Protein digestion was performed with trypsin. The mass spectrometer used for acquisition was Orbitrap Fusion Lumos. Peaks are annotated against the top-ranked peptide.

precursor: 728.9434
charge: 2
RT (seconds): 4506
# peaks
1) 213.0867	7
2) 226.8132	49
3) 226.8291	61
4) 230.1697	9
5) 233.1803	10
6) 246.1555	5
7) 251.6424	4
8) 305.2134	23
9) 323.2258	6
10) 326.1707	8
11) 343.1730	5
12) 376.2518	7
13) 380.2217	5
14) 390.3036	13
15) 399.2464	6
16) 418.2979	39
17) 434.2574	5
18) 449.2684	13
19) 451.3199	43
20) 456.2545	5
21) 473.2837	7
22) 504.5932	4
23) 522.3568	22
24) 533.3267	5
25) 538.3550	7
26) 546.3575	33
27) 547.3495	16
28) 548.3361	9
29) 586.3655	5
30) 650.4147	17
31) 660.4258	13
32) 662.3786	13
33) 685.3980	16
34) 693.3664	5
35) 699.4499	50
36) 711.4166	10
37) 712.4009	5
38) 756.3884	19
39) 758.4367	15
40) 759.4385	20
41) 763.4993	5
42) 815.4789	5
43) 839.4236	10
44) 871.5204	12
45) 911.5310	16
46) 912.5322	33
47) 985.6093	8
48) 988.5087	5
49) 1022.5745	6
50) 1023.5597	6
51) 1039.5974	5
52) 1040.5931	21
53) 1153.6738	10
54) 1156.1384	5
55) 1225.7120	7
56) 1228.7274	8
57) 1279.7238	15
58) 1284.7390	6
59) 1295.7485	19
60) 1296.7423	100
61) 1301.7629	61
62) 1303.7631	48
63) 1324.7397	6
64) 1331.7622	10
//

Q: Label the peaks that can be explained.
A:
246.1555 y2
305.2134 cleaved tag
326.1707 PDL internal
343.1730 y3-NH3
390.3036 a1
418.2979 b1
456.2545 y4-NH3
473.2837 y4
546.3575 b2
586.3655 y5
699.4499 y6
758.4367 b4
871.5204 b5
911.5310 y8
1039.5974 y9

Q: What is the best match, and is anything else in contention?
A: [+304.2071]-LQPDLILNAR
Probability correct: 90%
Other candidates: [+304.2071]-IQPDLILNAR (5%)
The sequence fits with Ile and with Leu.